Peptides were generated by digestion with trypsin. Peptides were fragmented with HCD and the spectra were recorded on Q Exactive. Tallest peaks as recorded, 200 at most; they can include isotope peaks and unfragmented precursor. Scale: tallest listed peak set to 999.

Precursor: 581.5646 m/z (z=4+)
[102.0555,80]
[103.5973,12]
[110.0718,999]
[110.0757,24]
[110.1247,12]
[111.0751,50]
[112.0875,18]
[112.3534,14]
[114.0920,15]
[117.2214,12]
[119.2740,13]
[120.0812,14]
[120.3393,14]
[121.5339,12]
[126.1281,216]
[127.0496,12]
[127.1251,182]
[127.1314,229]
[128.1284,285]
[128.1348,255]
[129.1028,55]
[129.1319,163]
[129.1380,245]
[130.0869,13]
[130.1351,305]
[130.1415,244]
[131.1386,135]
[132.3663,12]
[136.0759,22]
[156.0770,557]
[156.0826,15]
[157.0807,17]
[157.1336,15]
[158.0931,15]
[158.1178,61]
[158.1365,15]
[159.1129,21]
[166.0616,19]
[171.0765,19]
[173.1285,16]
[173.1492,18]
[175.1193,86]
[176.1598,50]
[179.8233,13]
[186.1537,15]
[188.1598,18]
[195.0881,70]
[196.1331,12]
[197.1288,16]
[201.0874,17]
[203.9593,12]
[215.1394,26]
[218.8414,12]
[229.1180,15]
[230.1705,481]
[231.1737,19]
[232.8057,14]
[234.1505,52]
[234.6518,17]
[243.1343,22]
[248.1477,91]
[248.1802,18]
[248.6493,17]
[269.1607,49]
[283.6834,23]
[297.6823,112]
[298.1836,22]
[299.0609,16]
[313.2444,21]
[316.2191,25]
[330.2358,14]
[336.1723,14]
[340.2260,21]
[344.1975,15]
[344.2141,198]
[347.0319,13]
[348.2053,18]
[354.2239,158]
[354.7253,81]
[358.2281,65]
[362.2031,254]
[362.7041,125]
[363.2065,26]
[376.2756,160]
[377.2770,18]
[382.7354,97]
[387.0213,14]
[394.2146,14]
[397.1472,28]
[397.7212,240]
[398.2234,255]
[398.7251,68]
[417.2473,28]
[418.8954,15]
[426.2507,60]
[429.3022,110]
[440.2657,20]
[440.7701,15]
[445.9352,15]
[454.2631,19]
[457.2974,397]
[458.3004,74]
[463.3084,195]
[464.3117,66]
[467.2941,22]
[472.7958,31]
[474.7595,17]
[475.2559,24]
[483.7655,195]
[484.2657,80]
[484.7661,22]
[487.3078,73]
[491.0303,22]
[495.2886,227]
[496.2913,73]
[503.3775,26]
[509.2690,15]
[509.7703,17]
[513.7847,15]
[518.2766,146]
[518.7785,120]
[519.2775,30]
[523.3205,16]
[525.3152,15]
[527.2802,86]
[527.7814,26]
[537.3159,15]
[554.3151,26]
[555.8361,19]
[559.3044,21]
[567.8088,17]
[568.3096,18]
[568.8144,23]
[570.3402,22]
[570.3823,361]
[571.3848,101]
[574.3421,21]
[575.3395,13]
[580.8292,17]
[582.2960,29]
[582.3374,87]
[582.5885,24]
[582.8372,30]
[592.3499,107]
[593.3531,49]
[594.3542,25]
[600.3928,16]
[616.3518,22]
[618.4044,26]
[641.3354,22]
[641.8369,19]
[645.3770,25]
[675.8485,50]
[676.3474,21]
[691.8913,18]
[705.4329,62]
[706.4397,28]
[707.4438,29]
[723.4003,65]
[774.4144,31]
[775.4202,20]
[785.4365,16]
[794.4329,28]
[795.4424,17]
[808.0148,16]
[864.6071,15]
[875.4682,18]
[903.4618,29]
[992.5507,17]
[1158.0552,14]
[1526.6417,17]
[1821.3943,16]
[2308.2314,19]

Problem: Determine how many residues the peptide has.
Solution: Length: 17 residues.

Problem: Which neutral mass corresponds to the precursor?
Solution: Multiplying (m/z − 1.00728) by 4 gives a neutral mass of 2322.229 Da.

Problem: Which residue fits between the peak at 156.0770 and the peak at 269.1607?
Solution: Here the gap is 113.0837, a match for leucine or isoleucine (L/I) with its residue mass of 113.0841.

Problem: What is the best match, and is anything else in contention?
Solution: (+229.16)-NIIHGSDSVESAEK(+229.16)EIH
Match probability: 99%

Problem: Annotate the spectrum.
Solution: 110.0718 = imm(H) | 156.0770 = y1 | 230.1705 = tag ion | 457.2974 = b2 | 570.3823 = b3 | 130.1351 = reporter | 128.1284 = reporter | 128.1348 = reporter | 129.1380 = reporter | 130.1415 = reporter | 127.1314 = reporter | 126.1281 = reporter | 344.2141 = b1 | 483.7655 = b7²⁺ | 127.1251 = reporter | 129.1319 = reporter | 354.2239 = b4²⁺ | 518.2766 = b8-H2O²⁺ | 131.1386 = reporter | 518.7785 = b8-H2O²⁺ 13C | 429.3022 = a2 | 571.3848 = b3 13C | 382.7354 = b5²⁺ | 527.2802 = b8²⁺ | 354.7253 = b4²⁺ 13C | 484.2657 = b7²⁺ 13C | 102.0555 = imm(E) | 458.3004 = b2 13C | 487.3078 = EK(+229.16) internal | 195.0881 = HG internal | 426.2507 = b6²⁺ | 675.8485 = b11-H2O²⁺ | 111.0751 = imm(H) 13C | 269.1607 = y2 | 519.2775 = b8-H2O²⁺ 13C2 | 707.4438 = b4 | 417.2473 = b6-H2O²⁺ | 397.1472 = HGSD internal | 527.7814 = b8²⁺ 13C | 215.1394 = EI-CO internal | 645.3770 = SAEK(+229.16) internal | 316.2191 = a1 | 475.2559 = b7-NH3²⁺ | 568.8144 = b9-H2O²⁺ 13C2 | 641.3354 = b10²⁺ | 243.1343 = EI internal | 484.7661 = b7²⁺ 13C2 | 616.3518 = EK(+229.16)E internal | 676.3474 = b11-H2O²⁺ 13C | 231.1737 = tag ion 13C | 641.8369 = b10²⁺ 13C | 568.3096 = b9-H2O²⁺ 13C | 157.0807 = y1 13C | 474.7595 = b7-H2O²⁺ | 567.8088 = b9-H2O²⁺ | 201.0874 = AE internal | 600.3928 = K(+229.16)EI internal | 229.1180 = VE internal

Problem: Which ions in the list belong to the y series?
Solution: y1 and y2.

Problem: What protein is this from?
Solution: Nucleoside diphosphate kinase B (Nme2, Q01768), residues 115 to 131 (shared; other genes: 1).

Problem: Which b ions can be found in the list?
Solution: b1, b2, b3, b4, b5, b6, b7, b8 and b10.

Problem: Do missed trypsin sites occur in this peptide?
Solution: 1 missed: after K14.